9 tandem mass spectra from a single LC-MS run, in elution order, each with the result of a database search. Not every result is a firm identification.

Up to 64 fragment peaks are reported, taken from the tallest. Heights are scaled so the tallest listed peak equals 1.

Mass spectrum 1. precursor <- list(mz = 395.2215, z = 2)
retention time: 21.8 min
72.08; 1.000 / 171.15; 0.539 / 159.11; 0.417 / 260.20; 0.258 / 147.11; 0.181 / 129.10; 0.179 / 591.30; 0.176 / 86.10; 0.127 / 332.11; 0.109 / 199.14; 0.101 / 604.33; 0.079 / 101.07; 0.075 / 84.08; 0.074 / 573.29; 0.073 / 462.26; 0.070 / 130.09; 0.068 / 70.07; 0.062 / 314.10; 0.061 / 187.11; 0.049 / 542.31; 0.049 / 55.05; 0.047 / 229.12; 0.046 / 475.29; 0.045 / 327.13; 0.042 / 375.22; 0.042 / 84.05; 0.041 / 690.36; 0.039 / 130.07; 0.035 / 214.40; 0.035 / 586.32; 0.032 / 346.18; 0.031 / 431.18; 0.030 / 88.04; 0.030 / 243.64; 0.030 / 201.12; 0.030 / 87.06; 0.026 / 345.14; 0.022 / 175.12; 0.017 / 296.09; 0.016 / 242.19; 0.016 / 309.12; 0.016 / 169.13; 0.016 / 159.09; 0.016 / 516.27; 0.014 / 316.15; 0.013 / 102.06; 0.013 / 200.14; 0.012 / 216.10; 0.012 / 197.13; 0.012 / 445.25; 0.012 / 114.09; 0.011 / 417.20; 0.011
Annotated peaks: none made
Best hit: no reliable match

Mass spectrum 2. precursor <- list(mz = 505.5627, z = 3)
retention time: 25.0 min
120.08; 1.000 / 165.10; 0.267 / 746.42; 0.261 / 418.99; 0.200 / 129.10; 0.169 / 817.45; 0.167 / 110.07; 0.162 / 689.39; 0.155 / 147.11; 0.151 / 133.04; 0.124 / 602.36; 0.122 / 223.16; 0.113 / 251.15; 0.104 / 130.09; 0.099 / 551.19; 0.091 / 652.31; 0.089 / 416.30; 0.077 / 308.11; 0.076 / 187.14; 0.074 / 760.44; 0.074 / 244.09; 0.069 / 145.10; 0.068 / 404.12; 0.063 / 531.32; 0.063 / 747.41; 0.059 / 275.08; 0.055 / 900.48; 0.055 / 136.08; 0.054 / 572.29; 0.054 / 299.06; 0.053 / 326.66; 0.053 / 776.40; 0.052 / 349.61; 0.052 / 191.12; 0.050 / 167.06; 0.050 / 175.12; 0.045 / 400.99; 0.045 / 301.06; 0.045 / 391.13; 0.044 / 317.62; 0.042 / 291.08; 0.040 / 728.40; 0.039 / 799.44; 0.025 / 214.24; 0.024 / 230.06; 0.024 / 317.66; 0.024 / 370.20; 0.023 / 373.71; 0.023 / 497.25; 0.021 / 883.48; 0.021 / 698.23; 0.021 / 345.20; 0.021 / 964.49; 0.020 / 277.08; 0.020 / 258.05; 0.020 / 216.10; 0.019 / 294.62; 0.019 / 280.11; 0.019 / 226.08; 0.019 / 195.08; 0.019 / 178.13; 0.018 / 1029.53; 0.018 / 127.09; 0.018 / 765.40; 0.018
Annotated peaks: none made
Best hit: not identified

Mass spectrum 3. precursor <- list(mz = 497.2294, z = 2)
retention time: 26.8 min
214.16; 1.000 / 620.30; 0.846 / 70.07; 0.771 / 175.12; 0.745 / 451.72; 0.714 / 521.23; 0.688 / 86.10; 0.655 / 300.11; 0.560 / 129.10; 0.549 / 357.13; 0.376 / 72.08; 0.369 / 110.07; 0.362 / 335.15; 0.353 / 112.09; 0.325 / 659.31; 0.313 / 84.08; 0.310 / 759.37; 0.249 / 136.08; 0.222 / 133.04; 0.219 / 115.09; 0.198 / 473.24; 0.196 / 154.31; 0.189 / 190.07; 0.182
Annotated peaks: 175.12 -> y1; 335.15 -> y2; 521.23 -> y3; 473.24 -> b4; 84.08 -> imm K-NH3; 112.09 -> imm R-NH3; 133.04 -> imm C(cam)
Best hit: KEQSWC(cam)R, very low, 30%

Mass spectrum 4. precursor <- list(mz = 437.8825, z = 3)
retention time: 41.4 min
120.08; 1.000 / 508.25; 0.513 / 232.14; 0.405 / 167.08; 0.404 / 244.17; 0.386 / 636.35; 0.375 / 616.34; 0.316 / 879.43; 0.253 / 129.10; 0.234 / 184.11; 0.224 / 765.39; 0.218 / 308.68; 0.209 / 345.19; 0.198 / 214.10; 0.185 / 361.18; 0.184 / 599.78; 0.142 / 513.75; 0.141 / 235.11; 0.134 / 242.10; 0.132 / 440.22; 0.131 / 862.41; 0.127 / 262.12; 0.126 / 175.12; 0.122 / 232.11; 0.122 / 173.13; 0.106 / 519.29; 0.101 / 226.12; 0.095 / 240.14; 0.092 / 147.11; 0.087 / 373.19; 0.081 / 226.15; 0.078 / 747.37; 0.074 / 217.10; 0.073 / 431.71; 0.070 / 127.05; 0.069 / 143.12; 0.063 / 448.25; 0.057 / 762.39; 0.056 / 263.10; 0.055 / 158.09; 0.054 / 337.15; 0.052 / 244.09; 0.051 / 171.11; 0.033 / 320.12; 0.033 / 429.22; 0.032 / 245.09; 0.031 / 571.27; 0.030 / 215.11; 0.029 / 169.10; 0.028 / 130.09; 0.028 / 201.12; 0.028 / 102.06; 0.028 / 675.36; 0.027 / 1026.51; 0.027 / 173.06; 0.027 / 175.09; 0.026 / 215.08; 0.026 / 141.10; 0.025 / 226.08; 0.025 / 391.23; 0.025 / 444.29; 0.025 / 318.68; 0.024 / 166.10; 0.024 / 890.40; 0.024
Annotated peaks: none made
Best hit: unidentified

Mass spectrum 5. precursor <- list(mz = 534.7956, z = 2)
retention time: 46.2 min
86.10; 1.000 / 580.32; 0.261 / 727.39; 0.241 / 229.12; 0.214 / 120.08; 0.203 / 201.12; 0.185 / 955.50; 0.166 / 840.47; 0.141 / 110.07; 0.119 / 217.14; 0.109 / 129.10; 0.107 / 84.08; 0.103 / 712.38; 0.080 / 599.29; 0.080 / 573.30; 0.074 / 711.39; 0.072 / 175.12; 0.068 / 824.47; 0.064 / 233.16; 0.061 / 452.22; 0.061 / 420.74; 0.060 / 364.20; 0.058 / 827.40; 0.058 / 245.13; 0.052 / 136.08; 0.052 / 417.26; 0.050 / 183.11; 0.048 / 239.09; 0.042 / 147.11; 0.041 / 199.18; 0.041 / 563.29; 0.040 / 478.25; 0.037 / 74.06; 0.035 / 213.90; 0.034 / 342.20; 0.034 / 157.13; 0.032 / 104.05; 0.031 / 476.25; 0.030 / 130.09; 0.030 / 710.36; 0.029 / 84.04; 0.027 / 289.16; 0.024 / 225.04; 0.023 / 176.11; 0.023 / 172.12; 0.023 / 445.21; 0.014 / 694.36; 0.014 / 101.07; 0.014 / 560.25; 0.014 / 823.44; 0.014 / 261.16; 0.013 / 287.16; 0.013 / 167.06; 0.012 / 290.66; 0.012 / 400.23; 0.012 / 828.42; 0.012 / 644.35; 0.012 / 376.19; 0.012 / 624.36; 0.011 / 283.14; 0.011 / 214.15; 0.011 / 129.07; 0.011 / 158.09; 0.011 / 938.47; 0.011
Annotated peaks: 147.11 -> y1; 417.26 -> y3; 580.32 -> y4; 290.66 -> y4++; 727.39 -> y5; 364.20 -> y5++; 840.47 -> y6; 420.74 -> y6++; 955.50 -> y7; 478.25 -> y7++; 229.12 -> b2; 342.20 -> b3; 129.10 -> y1-H2O; 130.09 -> y1-NH3; 400.23 -> y3-NH3; 563.29 -> y4-NH3; 710.36 -> y5-NH3; 823.44 -> y6-NH3; 938.47 -> y7-NH3; 201.12 -> a2; 233.16 -> internal LF-CO; 261.16 -> internal LF; 376.19 -> internal DLF; 84.08 -> imm K-NH3; 86.10 -> imm L/I; 120.08 -> imm F; 136.08 -> imm Y
Best hit: IDLFYNRK, high, 90%
Molecular formula: C50H77N13O13
Precursor mass error: +0.3 ppm
Bond coverage: 6 of 7

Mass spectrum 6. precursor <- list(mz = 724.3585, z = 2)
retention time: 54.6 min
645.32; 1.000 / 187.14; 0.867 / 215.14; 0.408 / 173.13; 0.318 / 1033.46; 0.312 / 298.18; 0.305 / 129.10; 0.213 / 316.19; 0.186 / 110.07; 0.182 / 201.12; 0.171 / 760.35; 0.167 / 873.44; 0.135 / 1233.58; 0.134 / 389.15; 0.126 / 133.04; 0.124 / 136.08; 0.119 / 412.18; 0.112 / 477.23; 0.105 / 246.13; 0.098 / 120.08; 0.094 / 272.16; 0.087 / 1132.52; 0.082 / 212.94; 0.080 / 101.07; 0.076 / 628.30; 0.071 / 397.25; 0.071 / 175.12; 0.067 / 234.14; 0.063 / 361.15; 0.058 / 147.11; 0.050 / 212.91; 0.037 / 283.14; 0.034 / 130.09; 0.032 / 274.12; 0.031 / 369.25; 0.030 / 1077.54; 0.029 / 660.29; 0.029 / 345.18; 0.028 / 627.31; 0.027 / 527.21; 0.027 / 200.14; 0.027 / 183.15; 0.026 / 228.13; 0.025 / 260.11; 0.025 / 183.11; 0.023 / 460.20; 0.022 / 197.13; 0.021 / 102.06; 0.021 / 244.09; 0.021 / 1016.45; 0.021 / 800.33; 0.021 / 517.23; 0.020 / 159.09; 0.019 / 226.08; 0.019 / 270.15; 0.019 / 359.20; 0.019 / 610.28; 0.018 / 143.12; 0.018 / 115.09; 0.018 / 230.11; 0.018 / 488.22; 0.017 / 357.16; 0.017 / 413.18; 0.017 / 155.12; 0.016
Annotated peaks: none made
Best hit: no confident match

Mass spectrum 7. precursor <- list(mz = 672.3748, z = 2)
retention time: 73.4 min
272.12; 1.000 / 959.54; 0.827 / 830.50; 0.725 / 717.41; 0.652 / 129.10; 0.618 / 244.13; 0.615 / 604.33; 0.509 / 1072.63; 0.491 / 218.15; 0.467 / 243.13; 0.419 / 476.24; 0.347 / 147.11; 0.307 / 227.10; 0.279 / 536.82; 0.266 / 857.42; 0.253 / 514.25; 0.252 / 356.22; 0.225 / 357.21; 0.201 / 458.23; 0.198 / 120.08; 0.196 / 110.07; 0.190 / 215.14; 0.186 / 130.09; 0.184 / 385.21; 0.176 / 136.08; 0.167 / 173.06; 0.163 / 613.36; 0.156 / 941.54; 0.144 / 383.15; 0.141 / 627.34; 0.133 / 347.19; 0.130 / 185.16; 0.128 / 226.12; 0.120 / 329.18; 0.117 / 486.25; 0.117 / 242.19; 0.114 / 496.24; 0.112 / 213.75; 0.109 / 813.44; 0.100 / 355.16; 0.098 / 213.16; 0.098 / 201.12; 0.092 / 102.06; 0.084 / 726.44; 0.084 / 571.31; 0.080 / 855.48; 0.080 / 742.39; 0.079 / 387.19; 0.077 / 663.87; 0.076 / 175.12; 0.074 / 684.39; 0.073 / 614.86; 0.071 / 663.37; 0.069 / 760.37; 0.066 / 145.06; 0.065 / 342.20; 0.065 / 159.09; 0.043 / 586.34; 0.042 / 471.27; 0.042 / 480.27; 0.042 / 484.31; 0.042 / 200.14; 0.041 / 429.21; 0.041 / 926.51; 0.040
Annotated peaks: none made
Best hit: no peptide assigned

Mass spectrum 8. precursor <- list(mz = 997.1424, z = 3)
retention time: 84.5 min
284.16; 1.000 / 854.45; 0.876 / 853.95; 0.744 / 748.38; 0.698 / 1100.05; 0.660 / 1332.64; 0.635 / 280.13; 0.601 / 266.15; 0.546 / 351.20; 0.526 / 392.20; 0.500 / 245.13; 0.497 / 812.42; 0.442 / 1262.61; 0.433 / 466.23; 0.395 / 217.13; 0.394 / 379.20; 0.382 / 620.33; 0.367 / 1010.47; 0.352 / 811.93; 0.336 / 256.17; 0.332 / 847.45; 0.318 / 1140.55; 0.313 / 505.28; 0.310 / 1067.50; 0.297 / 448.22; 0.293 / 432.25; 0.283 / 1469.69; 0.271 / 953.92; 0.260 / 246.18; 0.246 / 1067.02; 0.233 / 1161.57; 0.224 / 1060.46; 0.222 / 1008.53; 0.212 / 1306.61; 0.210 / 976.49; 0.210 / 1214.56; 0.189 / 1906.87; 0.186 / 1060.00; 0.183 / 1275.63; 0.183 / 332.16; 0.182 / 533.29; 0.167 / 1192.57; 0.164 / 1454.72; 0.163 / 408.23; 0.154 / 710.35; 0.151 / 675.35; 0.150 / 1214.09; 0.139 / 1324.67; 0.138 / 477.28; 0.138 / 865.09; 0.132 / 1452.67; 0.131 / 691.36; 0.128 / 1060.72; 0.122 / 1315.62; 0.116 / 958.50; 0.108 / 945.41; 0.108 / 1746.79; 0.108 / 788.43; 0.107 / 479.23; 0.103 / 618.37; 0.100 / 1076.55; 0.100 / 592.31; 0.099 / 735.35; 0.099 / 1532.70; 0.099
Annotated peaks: none made
Best hit: unknown

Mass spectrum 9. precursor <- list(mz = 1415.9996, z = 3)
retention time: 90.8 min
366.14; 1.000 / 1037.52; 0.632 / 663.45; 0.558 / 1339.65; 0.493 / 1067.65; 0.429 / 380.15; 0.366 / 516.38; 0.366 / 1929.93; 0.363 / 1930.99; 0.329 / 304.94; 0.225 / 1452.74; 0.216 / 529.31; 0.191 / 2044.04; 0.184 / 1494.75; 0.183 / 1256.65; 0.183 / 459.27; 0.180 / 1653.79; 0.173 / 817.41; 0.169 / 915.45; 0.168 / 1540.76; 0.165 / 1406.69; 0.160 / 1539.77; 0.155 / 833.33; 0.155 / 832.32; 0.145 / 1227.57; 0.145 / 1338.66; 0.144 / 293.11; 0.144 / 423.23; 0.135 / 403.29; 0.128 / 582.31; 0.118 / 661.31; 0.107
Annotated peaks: none made
Best hit: unassigned

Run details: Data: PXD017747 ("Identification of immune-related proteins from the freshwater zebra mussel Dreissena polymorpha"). The sample was prepared from Dreissena polymorpha. Enzymatic digestion was performed using trypsin. Data were collected on Q Exactive HF.